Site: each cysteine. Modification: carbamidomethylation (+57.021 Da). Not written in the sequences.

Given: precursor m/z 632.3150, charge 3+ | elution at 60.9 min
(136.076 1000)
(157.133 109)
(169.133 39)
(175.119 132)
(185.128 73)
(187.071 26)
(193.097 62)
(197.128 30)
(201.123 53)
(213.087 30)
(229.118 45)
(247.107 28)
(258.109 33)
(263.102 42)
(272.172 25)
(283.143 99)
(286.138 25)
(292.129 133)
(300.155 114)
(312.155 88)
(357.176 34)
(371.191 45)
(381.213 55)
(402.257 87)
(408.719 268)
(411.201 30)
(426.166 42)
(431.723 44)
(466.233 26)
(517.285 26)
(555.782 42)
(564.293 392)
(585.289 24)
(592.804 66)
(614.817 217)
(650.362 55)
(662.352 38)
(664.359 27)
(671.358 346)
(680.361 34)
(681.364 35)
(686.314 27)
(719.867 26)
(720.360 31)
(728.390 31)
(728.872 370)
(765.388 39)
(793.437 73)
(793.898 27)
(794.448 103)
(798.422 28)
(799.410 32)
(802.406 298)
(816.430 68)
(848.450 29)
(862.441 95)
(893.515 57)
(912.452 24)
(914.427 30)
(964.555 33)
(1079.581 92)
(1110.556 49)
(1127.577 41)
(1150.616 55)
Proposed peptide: AGYFDLTPVDLGEDARR
Conf.: almost certain, 99%
Formula: C83H127N23O28 | Monoisotopic mass: 1893.9221 Da | Share of listed intensity explained: 72% | Bonds covered: 11 of 16
Ion assignments: imm. Y (136.076) | int. PV-CO (169.133) | y_1 (175.119) | int. GE (187.071) | int. PV (197.128) | int. DL-CO (201.123) | int. DL (229.118) | int. FD (263.102) | int. DLG (286.138) | b_3 (292.129) | int. PVD (312.155) | y_3 (402.257) | y_7(2+) (408.719) | int. YFD (426.166) | y_8(2+) (466.233) | y_4 (517.285) | y_10-NH3(2+) (555.782) | y_10(2+) (564.293) | y_11(2+) (614.817) | y_12-H2O(2+) (662.352) | y_12(2+) (671.358) | y_6-NH3 (686.314) | y_13-H2O(2+) (719.867) | y_13-NH3(2+) (720.360) | y_13(2+) (728.872) | y_14-NH3(2+) (793.898) | y_7-H2O (798.422) | y_7-NH3 (799.410) | y_14(2+) (802.406) | y_7 (816.430) | y_16(2+) (912.452) | y_8-NH3 (914.427) | y_10-NH3 (1110.556) | y_10 (1127.577)
Another precursor seems to contribute: IADAVLDAIYAK [z=2] - b_2 (185.128) | b_3 (300.155) | b_4 (371.191) | y_3 (381.213) | y_6 (680.361)

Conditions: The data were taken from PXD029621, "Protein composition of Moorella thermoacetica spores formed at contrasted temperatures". Sample organism: Moorella thermoacetica ATCC 39073. Recorded for this sample: strain: ATCC 39073; material: spores; treatment: sporulation at 55 °C; medium: meat liver agar; extract: total spore protein extract. The peptides result from digestion with trypsin. Fragmentation was carried out by HCD, with Exactive Plus as the instrument.